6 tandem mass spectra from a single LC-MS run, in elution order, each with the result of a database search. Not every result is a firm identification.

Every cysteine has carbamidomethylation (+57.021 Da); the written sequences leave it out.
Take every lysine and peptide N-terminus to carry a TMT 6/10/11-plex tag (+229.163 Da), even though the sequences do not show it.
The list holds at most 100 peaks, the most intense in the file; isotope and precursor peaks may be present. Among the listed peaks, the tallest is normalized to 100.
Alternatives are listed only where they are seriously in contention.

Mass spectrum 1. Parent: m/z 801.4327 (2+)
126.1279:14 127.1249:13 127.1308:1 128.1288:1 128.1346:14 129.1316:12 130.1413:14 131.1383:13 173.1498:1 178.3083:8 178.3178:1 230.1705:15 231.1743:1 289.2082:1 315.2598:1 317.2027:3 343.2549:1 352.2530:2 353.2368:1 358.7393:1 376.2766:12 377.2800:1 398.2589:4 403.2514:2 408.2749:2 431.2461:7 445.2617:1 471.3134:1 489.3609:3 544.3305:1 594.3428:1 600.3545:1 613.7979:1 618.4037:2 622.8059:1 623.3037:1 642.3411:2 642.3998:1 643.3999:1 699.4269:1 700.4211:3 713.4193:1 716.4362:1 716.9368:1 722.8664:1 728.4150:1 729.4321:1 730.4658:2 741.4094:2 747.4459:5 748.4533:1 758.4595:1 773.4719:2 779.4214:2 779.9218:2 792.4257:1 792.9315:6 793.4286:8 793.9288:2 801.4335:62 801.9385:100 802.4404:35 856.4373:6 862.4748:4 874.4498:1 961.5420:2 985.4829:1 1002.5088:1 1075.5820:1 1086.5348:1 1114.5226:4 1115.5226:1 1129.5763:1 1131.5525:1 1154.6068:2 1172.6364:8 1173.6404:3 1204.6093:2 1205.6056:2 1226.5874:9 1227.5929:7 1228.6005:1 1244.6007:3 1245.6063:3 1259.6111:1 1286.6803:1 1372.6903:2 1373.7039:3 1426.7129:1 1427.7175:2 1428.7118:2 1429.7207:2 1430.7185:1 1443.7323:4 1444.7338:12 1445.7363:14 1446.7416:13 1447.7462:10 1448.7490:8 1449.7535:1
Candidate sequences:
1. LQEQPTYDK and a sodium ion in place of a proton (+21.982 Da), position not fixed by the fragments, probability 90%
Observed mass: 1600.851 Da
Peak annotations:
ion	m/z
y1	376.2766
y5	874.4498
y6	1002.5088
y7	1131.5525
y8	1259.6111
b1	343.2549
b2	471.3134
b3	600.3545
b4	728.4150
b8	1226.5874
y5-H2O	856.4373
y6-NH3	985.4829
y7-NH3	1114.5226
a1	315.2598
a4	700.4211
precursor-H2O++	792.4257
precursor++	801.4335
cleaved tag	230.1705
reporter	126.1279
reporter	127.1249
reporter	127.1308
reporter	128.1288
reporter	128.1346
reporter	129.1316
reporter	130.1413
reporter	131.1383
cleaved tag 13C	231.1743
y1 13C	377.2800
precursor++ 13C	801.9385
precursor++ 13C2	802.4404
y7-NH3 13C	1115.5226
b8 13C	1227.5929
b8 13C2	1228.6005

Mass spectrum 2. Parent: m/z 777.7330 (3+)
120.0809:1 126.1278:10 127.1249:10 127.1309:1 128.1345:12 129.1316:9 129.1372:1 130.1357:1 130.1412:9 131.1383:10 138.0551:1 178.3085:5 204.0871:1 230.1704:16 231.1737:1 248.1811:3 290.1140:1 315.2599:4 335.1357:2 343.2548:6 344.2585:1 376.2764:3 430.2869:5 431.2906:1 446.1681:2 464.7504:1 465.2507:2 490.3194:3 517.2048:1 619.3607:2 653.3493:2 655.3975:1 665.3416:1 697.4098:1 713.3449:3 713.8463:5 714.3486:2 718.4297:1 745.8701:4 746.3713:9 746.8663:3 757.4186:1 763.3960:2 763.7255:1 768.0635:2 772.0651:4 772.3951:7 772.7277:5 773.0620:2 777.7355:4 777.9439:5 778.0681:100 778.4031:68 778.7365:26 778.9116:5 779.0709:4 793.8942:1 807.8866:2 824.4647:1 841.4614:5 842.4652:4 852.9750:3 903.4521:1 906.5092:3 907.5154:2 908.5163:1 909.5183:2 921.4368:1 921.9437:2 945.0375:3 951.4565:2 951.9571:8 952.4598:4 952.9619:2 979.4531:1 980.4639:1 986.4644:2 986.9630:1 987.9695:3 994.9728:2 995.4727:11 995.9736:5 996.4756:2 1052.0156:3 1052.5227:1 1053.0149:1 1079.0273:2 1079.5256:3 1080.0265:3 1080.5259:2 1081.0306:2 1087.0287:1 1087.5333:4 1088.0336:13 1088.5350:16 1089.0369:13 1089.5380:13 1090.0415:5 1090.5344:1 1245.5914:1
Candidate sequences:
1. ISPQADFVNSDSTVENK, carrying a sodium ion in place of a proton (+21.982 Da) at an undetermined site, probability 90%
Observed mass: 2330.177 Da
Peak annotations:
ion	m/z
y1	376.2764
y2	490.3194
y3	619.3607
y4	718.4297
y6	906.5092
y11++	745.8701
y15++	951.4565
y16++	994.9728
b1	343.2548
b2	430.2869
b4	655.3975
b6	841.4614
y16-NH3++	986.4644
a1	315.2599
precursor-NH3+++	772.0651
precursor+++	777.7355
imm F	120.0809
cleaved tag	230.1704
reporter	126.1278
reporter	127.1249
reporter	127.1309
reporter	128.1345
reporter	129.1316
reporter	129.1372
reporter	130.1357
reporter	130.1412
reporter	131.1383
cleaved tag 13C	231.1737
b1 13C	344.2585
b2 13C	431.2906
precursor-NH3+++ 13C	772.3951
precursor-NH3+++ 13C2	772.7277
precursor-NH3+++ 13C3	773.0620
b6 13C	842.4652
y6 13C	907.5154
y6 13C2	908.5163
y16-NH3++ 13C	986.9630

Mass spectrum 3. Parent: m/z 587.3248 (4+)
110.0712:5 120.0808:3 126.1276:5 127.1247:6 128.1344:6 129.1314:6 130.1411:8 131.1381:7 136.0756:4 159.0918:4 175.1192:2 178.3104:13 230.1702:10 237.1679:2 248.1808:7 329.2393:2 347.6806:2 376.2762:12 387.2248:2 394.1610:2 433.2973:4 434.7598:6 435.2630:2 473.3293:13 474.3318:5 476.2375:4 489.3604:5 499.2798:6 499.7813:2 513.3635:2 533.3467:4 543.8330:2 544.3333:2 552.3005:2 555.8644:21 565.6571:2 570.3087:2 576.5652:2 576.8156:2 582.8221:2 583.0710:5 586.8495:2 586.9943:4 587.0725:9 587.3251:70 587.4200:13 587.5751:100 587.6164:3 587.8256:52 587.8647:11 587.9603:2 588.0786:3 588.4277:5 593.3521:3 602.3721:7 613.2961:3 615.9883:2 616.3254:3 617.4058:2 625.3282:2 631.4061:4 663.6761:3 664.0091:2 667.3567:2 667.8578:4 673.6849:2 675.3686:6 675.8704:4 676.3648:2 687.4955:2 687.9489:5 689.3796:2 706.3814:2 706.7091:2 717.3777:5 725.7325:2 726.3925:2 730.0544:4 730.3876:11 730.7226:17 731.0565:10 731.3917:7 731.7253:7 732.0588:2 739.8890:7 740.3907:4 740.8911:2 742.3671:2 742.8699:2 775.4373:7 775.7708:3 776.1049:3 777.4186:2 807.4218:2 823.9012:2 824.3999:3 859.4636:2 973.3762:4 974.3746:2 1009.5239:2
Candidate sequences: no reliable match
Observed mass: 2345.270 Da

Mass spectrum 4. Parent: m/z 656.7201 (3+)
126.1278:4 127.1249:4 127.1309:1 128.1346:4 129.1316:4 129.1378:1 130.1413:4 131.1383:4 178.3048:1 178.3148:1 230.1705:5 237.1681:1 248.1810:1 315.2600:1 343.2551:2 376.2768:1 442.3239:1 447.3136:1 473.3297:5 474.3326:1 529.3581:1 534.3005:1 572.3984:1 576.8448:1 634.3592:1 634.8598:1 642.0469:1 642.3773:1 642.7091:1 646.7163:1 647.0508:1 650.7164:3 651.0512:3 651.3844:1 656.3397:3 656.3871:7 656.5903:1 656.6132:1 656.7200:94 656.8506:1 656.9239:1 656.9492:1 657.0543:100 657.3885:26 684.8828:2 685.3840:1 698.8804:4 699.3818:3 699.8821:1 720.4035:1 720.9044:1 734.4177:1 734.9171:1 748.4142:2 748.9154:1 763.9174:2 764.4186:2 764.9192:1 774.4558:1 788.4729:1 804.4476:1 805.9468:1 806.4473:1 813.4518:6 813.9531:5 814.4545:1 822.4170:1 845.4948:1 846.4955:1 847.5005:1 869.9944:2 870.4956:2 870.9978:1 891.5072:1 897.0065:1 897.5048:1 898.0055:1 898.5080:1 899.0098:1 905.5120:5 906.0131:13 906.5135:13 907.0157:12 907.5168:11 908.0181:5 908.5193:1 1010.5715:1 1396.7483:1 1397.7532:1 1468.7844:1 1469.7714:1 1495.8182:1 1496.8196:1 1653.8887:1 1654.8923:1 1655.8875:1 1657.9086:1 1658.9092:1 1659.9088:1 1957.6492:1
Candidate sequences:
1. IVSSTGALSLSEVPK with a sodium ion in place of a proton (+21.982 Da); the site is not settled, probability 90%
Observed mass: 1967.138 Da
Peak annotations:
ion	m/z
y1	376.2768
y2	473.3297
y2++	237.1681
y3	572.3984
y7	1010.5715
y12++	720.4035
y13++	763.9174
y14++	813.4518
b1	343.2551
b2	442.3239
b3	529.3581
b6	774.4558
b7	845.4948
b12	1396.7483
b13	1495.8182
y14-H2O++	804.4476
a1	315.2600
precursor-H2O+++	650.7164
precursor+++	656.7200
cleaved tag	230.1705
reporter	126.1278
reporter	127.1249
reporter	127.1309
reporter	128.1346
reporter	129.1316
reporter	129.1378
reporter	130.1413
reporter	131.1383
y2 13C	474.3326
precursor-H2O+++ 13C	651.0512
precursor-H2O+++ 13C2	651.3844
y12++ 13C	720.9044
y13++ 13C	764.4186
y13++ 13C2	764.9192
y14++ 13C	813.9531
y14++ 13C2	814.4545
b7 13C	846.4955
b7 13C2	847.5005
b12 13C	1397.7532
b13 13C	1496.8196

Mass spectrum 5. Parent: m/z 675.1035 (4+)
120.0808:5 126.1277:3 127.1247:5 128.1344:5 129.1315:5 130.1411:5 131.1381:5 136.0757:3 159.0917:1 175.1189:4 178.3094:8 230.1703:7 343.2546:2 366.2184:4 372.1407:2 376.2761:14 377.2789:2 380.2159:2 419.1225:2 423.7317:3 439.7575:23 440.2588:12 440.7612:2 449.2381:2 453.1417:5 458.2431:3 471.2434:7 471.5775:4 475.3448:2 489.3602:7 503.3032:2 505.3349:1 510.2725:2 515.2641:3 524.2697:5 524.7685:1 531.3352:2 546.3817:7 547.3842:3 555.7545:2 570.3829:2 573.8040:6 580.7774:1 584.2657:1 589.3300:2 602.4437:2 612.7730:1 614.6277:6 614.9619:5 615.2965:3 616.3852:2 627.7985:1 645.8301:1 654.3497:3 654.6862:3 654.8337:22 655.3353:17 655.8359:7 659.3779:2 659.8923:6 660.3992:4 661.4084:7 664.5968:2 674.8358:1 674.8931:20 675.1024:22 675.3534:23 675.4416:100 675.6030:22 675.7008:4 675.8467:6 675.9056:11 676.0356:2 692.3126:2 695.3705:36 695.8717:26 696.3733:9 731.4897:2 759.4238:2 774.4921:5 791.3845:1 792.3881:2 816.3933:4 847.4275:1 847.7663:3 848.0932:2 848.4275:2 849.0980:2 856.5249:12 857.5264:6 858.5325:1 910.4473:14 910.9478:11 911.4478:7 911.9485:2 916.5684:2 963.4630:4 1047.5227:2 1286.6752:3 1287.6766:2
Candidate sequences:
1. ITSFQGTGRPDPSMDPALVTSLR plus a sodium ion in place of a proton (+21.982 Da), site not determined, probability 40%
Observed mass: 2696.385 Da
Peak annotations:
ion	m/z
y1	175.1189
y8	856.5249
y12++	654.8337
b1	343.2546
b3	531.3352
b9++	589.3300
b11++	695.3705
y12-H2O++	645.8301
precursor++++	675.1024
internal PSMD[+21.9819]	453.1417
imm F	120.0808
cleaved tag	230.1703
reporter	126.1277
reporter	127.1247
reporter	128.1344
reporter	129.1315
reporter	130.1411
reporter	131.1381
y12++ 13C	655.3353
y12++ 13C2	655.8359
precursor++++ 13C	675.3534
precursor++++ 13C2	675.6030
b11++ 13C	695.8717
b11++ 13C2	696.3733
y8 13C	857.5264
y8 13C2	858.5325

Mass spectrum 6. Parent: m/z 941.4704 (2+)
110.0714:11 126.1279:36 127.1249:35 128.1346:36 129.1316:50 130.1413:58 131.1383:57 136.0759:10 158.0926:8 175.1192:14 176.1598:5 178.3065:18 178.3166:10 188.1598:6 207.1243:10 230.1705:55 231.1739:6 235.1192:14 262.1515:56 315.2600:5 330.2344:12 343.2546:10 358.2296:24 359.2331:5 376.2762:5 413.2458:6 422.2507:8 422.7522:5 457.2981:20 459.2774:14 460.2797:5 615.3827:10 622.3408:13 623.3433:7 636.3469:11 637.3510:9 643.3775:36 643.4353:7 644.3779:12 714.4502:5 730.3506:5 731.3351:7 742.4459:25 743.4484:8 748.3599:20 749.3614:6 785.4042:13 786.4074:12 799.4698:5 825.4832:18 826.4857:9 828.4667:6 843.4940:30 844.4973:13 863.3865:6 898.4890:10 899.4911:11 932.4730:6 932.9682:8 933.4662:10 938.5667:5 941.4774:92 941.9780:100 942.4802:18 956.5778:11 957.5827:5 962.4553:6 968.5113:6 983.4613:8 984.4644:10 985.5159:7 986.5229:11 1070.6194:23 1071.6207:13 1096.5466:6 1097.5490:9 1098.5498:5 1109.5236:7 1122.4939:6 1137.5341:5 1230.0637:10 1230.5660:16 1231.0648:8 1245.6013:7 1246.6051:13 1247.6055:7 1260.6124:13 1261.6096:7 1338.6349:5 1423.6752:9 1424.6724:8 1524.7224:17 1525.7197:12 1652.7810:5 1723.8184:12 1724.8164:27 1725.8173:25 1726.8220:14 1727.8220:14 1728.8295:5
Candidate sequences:
1. QTYYLSMEYLQGR picked at isotope +1, probability 90%
Intensity explained: 40%
Backbone bonds with an ion: 8 of 12
Observed mass: 1880.926 Da (M+1 peak)
Peak annotations:
ion	m/z
y1	175.1192
y5	636.3469
y8	983.4613
y9	1096.5466
b1	358.2296
b2	459.2774
b3	622.3408
b4	785.4042
b5	898.4890
b6	985.5159
b8	1245.6013
y1-NH3	158.0926
y6-NH3	748.3599
a1	330.2344
imm Y	136.0759
cleaved tag	230.1705
reporter	126.1279
reporter	127.1249
reporter	128.1346
reporter	129.1316
reporter	130.1413
reporter	131.1383
cleaved tag 13C	231.1739
b1 13C	359.2331
b2 13C	460.2797
b3 13C	623.3433
y5 13C	637.3510
y6-NH3 13C	749.3614
b4 13C	786.4074
b5 13C	899.4911
y8 13C	984.4644
b6 13C	986.5229
y9 13C	1097.5490
y9 13C2	1098.5498
b8 13C	1246.6051
b8 13C2	1247.6055

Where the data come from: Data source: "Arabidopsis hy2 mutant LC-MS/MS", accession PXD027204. Species: Arabidopsis thaliana. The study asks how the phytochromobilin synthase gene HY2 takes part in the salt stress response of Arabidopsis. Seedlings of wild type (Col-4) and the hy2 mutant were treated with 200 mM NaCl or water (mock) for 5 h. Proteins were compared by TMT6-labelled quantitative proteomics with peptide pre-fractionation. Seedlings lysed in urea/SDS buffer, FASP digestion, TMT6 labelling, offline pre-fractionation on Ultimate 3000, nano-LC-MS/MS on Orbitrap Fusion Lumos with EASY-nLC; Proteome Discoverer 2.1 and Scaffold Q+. Sample conditions: strain: Col-4; material: seedlings; genotype: wild type; medium: half-strength Murashige and Skoog, 1% sucrose, agar; fraction: 5. Cleaved with trypsin. Fragmentation was carried out by HCD, with Orbitrap Fusion Lumos as the instrument.